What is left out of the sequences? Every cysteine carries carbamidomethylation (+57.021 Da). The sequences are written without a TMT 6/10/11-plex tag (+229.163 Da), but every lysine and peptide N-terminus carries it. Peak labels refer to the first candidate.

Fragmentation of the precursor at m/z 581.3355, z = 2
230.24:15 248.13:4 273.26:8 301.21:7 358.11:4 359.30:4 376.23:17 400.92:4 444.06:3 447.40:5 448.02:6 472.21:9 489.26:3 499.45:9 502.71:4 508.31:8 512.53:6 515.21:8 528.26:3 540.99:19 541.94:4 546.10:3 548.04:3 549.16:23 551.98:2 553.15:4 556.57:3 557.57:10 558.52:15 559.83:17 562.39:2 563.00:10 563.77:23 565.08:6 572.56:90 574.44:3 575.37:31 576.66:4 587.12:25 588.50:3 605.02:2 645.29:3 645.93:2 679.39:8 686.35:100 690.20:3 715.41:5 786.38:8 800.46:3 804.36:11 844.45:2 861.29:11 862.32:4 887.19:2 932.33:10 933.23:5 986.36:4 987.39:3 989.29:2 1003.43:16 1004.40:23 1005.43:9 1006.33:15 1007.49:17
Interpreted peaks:
precursor-H2O²⁺: 572.56
y(3): 575.37
b(4): 587.12
y(1): 376.23
y(6): 861.29
y(5): 804.36
b(3): 472.21
b(6): 786.38
a(1): 273.26
b(1): 301.21
y(6) M+1: 862.32
y(6)-NH3: 844.45
Possible sequences:
- AGNDAQK (0.70)
- AGNDQAK (0.20)
These differ by one swap of neighbours.

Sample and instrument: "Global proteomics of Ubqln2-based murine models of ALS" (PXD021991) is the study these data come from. Species listed for the study: Homo sapiens and Mus musculus. Sample details: material: hippocampus; tmt channels: Ubqln2 knockout and wild type littermates mixed; method: TMT10-plex SPS-MS3, Orbitrap Fusion; fraction: 11. Digestion was done with trypsin. Fragmentation used: CID. Fragment tolerance: 0.5 m/z.